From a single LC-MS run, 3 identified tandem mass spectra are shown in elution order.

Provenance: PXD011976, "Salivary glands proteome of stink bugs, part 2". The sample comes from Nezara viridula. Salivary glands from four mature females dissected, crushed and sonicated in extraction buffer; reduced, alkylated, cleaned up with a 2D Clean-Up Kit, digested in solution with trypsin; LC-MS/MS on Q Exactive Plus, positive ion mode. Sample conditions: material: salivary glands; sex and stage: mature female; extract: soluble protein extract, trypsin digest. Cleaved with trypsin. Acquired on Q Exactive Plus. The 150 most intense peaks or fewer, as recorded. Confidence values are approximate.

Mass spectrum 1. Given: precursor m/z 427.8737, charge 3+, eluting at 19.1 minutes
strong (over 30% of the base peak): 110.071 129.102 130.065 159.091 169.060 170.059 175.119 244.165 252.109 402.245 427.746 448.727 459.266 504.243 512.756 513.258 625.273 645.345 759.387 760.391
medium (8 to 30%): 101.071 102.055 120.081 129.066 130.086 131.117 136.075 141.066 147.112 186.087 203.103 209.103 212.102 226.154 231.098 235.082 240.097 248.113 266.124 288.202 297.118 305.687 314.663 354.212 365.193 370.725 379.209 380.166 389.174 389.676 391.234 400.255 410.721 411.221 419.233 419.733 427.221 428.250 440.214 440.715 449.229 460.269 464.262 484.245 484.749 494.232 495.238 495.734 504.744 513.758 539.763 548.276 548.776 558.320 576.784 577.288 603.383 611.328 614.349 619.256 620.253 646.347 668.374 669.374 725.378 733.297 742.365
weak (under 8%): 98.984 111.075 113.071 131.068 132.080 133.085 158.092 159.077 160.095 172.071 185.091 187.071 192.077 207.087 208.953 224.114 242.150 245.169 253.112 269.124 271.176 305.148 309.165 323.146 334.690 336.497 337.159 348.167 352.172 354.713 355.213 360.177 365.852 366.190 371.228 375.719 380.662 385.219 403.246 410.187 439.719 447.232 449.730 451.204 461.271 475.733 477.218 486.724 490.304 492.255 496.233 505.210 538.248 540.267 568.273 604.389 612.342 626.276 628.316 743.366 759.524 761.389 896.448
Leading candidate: EGAGAHNWGNLR
Estimated probability: 0.99
Other contenders: none close
PTMs: none
Matched intensity: 57%
Cleavages seen: 11 of 11
Organism: Nezara viridula
Stretches of unproven order: none
Fragment annotation:
y4	459.266
y9 2+	512.756
imm H	110.071
y6	759.387
y7 2+	448.727
int. HN	252.109
y9 2+ isotope	513.258
imm W	159.091
y5	645.345
y9-NH3 2+	504.243
b2-H2O	169.060
y3	402.245
y1	175.119
y6 isotope	760.391
y7 2+ isotope	449.229
int. GA-CO	101.071
b7-H2O	619.256
y7-NH3 2+	440.214
y10 2+	548.276
int. GAH	266.124
y9-NH3 2+ isotope	504.744
int. GA	129.066
y10 2+ isotope	548.776
a1	102.055
y4 isotope	460.269
y2	288.202
int. AH	209.103
y8 2+	484.245
b3-H2O	240.097
y11 2+ isotope	577.288
b4-H2O	297.118
y11 2+	576.784
y5 isotope	646.347
y9 2+ 2nd isotope	513.758
y5-NH3 2+	314.663
int. GAHN	380.166
int. GAG	186.087
y6-NH3	742.365
y8 2+ isotope	484.749
y10-NH3 2+	539.763
y7-NH3 2+ isotope	440.715
y11-NH3 2+	568.273
b6-H2O	505.210
y3-NH3	385.219
int. AGAH	337.159
y7 2+ 2nd isotope	449.730
y7	896.448
y3 isotope	403.246
y8-NH3 2+	475.733
y10-NH3 2+ isotope	540.267
y2-NH3	271.176
imm W isotope	160.095
y1-NH3	158.092
y5-NH3	628.316
y6 2nd isotope	761.389
int. HN-CO	224.114
int. AHN	323.146
y6-NH3 isotope	743.366
y10 3+	365.852
a2	159.077
imm H isotope	111.075
b2	187.071
y4 2nd isotope	461.271
int. HN isotope	253.112
int. GN	172.071

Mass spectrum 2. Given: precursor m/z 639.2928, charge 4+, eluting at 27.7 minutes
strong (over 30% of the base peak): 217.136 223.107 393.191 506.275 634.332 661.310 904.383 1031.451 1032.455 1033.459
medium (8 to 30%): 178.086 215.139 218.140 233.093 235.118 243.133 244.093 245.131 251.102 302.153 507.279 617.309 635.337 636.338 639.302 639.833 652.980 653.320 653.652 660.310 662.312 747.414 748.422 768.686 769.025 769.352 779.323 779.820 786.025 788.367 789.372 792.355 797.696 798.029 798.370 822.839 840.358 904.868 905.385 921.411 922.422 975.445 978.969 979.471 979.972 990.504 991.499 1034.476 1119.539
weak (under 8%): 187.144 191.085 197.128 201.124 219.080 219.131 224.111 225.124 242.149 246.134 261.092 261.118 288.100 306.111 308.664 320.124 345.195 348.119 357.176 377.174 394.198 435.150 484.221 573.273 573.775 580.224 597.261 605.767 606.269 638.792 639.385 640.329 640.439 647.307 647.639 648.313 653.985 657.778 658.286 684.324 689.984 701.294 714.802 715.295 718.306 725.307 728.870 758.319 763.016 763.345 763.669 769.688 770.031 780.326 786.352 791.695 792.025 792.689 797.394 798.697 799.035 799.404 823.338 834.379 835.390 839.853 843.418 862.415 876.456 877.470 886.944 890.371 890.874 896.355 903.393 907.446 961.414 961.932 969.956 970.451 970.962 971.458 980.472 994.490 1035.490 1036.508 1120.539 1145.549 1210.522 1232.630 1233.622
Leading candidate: YSSMEPHEHSHLENELQISMR
Estimated probability: 0.99
Other contenders: none close
PTMs: none
Matched intensity: 43%
Cleavages seen: 13 of 20
Organism: Nezara viridula
Stretches of unproven order: S3-E5, P6-E8, S10-H11, S19-R21
Fragment annotation:
y5	634.332
y4	506.275
a2	223.107
y3	393.191
y16 2+	978.969
y19 3+	768.686
y16 2+ isotope	979.471
y6	747.414
y16 3+ isotope	653.320
y4-NH3 2+	245.131
y20 3+ isotope	798.029
b2	251.102
y8	990.504
y16 3+	652.980
y20 3+	797.696
y19 3+ isotope	769.025
y9	1119.539
int. LE-CO	215.139
int. LE	243.133
y17-H2O 2+	1034.476
y5 isotope	635.337
y16 2+ 2nd isotope	979.972
y5-NH3	617.309
y16 3+ 2nd isotope	653.652
y4 isotope	507.279
int. EN	244.093
int. PH	235.118
y5 2nd isotope	636.338
b2-H2O	233.093
y6 isotope	748.422
int. LEN	357.176
y7	876.456
y16 2+ 3rd isotope	980.472
y5-H2O 2+	308.664
int. SM-CO	191.085
int. SM	219.080
y16-H2O 2+	969.956
b3-H2O	320.124
y10	1232.630
y16 3+ 3rd isotope	653.985
y9 isotope	1120.539
a2 isotope	224.111
int. ME	261.092
y16-H2O 2+ isotope	970.451
int. LE-H2O	225.124
y13 2+	797.394
int. LQ	242.149
b14 2+	839.853
int. SSM	306.111
b12 2+	718.306
y12 2+	728.870
int. PHEHSH	725.307
int. SME	348.119
int. IS	201.124
int. SSM-H2O	288.100
int. SSME	435.150

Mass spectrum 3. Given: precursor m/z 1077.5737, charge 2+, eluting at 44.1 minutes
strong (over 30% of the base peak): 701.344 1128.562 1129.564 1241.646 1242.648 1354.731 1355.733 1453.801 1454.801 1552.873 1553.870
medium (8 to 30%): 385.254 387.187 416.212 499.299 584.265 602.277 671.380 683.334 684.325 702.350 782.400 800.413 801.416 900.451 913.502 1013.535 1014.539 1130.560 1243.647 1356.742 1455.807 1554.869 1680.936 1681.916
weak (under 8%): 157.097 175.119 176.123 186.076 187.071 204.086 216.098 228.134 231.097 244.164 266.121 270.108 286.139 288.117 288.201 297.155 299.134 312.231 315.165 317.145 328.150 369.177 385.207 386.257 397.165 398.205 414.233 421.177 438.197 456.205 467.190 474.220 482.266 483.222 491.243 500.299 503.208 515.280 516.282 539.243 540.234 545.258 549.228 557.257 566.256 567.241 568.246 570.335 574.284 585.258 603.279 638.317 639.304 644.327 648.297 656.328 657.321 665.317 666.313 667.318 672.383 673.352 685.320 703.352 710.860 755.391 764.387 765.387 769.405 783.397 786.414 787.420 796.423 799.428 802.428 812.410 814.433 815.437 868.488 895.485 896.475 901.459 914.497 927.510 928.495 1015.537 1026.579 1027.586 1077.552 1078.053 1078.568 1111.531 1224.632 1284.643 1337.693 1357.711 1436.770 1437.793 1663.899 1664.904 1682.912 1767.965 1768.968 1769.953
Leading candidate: VGETSQVVIIDLNDTANPIR
Estimated probability: 0.99
Other contenders: none close
PTMs: none
Matched intensity: 88%
Cleavages seen: 18 of 19
Organism: Nezara viridula
Stretches of unproven order: V1-G2
Fragment annotation:
y13	1453.801
y12	1354.731
y11	1241.646
y13 isotope	1454.801
y12 isotope	1355.733
y10	1128.562
y11 isotope	1242.648
y10 isotope	1129.564
b7	701.344
y14	1552.873
y14 isotope	1553.870
y9	1013.535
b8	800.413
b6	602.277
y13 2nd isotope	1455.807
y8	900.451
y3	385.254
b7-H2O	683.334
y6	671.380
y12 2nd isotope	1356.742
b9	913.502
y9 isotope	1014.539
y11 2nd isotope	1243.647
b7-NH3	684.325
b6-H2O	584.265
b8-H2O	782.400
b4	387.187
y14 2nd isotope	1554.869
y15	1680.936
y10 2nd isotope	1130.560
int. TSQV	416.212
b7 isotope	702.350
b8 isotope	801.416
y4	499.299
int. GET	288.117
y8 isotope	901.459
b6 isotope	603.279
a7	673.352
y1	175.119
y7	786.414
y16 isotope	1768.968
y16	1767.965
int. SQV	315.165
b3	286.139
b8-H2O isotope	783.397
b9 isotope	914.497
b6-NH3	585.258
b5-H2O	456.205
y6 isotope	672.383
int. SQ	216.098
int. SQVV	414.233
b10	1026.579
y3 isotope	386.257
b4-H2O	369.177
b5	474.220
int. GET-H2O	270.108
int. TSQ	317.145
y15-NH3	1663.899
int. GE	187.071
y12-NH3	1337.693
y7 isotope	787.420
y11-NH3	1224.632
y5	570.335
b10 isotope	1027.586
int. SQV-H2O	297.155
b9-H2O	895.485
int. ET	231.097
y13-NH3	1436.770
a6	574.284
y15-NH3 isotope	1664.904
y9 2nd isotope	1015.537
b2	157.097
y10-NH3	1111.531
int. TSQ-H2O	299.134
b7 2nd isotope	703.352
int. QV	228.134
b9-NH3	896.475
y4 isotope	500.299
y1 isotope	176.123
y4-NH3	482.266
y2	288.201